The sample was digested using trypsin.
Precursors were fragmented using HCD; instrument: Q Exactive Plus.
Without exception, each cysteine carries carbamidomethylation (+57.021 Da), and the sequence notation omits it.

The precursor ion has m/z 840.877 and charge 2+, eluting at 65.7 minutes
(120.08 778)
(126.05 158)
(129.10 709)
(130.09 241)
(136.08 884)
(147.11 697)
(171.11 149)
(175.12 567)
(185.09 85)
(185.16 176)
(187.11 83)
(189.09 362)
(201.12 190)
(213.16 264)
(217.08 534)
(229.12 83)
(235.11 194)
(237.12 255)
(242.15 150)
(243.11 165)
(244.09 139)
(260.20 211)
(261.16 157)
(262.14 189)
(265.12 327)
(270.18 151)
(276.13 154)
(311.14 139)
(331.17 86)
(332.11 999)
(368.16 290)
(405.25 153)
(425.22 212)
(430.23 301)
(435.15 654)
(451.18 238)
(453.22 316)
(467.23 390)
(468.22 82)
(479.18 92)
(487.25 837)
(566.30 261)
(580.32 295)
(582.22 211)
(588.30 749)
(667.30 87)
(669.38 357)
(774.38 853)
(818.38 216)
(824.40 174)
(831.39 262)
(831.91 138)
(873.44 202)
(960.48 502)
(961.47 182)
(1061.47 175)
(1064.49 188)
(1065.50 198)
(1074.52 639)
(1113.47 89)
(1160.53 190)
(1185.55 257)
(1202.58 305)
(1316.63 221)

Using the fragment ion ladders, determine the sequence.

The neutral mass of the precursor (m/z 840.877, 2+) is 1679.739 Da.

y ladder, read from the C-terminal end, beginning with water plus a proton (19.018):
y1 147.11: +128.09 = K
y2 262.14: +115.03 = D
y4 430.23: +168.09 = a gap that fits A + P (order open)
y5 487.25: +57.02 = G
y6 588.30: +101.05 = T
y7 774.38: +186.08 = W
y8 873.44: +99.06 = V
y9 960.48: +87.04 = S
y10 1074.52: +114.04 = N
y11 1202.58: +128.06 = Q
Going from the last y ion to the whole peptide (MH+): 478.17 = a gap that this step does not resolve

b ions: N-terminus first, starting mass one proton (1.007):
b2 217.08: +216.07 = a gap that fits D + T, or E + S (order open)
b3 332.11: +115.03 = D
b4 479.18: +147.07 = F

Combined: [216.07]DFQNSVWTG[168.09]DK. These steps give only the mass of each gap.

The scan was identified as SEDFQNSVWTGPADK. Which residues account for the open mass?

SE accounts for the 216.07 gap (calc. 216.075).
PA accounts for the 168.09 gap (calc. 168.090).
The whole peptide comes to 1679.743 Da, against 1679.739 measured.

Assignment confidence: 0.99
Annotated peaks: Imm-F = 120.08; y1-18 = 129.10; y1-17 = 130.09; y1 = 147.11; SV internal = 187.11; a2 = 189.09; b2 = 217.08; QN internal = 243.11; y2 = 262.14; FQ internal = 276.13; b3 = 332.11; y4 = 430.23; a4 = 451.18; b4 = 479.18; y5 = 487.25; y6 = 588.30; y7 = 774.38; y8 = 873.44; y9 = 960.48; y10 = 1074.52; y11-17 = 1185.55; y11 = 1202.58